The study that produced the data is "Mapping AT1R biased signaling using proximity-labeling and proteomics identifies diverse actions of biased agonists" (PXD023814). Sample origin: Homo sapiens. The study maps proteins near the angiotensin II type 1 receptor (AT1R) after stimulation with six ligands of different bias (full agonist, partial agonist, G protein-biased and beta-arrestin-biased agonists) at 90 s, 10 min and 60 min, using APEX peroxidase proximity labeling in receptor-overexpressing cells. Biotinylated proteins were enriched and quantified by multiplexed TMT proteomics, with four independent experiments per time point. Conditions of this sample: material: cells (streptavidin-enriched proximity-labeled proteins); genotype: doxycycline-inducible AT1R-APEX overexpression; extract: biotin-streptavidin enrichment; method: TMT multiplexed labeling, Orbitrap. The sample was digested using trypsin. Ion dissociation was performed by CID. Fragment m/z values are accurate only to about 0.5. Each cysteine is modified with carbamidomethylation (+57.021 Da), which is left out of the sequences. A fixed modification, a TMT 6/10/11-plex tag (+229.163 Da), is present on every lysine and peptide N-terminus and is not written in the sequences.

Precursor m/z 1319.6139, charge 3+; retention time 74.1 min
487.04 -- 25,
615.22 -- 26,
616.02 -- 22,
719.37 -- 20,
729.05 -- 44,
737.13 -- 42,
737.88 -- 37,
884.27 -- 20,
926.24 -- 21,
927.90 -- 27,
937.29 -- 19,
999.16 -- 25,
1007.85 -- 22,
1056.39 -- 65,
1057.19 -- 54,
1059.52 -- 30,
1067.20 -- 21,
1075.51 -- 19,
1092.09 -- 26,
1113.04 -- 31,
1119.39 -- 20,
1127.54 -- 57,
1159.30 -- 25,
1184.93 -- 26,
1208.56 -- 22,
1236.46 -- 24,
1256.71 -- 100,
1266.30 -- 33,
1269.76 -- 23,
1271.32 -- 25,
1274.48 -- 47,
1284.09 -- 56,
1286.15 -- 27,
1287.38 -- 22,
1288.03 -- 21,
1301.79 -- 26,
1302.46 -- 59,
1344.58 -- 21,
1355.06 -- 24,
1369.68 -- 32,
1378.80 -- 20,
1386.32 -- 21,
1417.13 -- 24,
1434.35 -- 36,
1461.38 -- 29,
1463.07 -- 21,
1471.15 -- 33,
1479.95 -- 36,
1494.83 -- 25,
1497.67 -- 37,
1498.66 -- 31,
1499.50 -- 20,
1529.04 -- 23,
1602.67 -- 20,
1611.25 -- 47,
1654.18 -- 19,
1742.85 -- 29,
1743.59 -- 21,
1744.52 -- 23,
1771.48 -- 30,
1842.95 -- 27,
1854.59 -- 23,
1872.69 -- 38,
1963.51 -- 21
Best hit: SLGQNPTEAELQDM[Oxidation]INEVDADGNGTIDFPEFLTM [85%]
Modifications: oxidation on M14
Elemental formula: C166[13C]4H263N40[15N]O63S2
Matched intensity: 34%
Bond coverage: 12 of 33
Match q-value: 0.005
From protein: Calmodulin-1 (CALM1, P0DP23)
Organism: Homo sapiens
Termini: one end was not made by the enzyme
Residues whose order the peaks leave open: S1-G3, N5-E8, D13-I15, N16-N23, G24-I26, P29-M34
Fragment matches: 737.13: y(6), 884.27: y(7), 999.16: y(8), 487.04: b(3), 615.22: b(4), 1056.39: b(8), 1127.54: b(9), 1256.71: b(10), 1369.68: b(11), 1497.67: b(12), 1872.69: b(15), 1344.58: b(23)++, 1479.95: b(26)++, 719.37: y(6)-H2O, 1742.85: y(16) or b(14)-NH3, 1057.19: b(8) M+1, 1498.66: b(12) M+1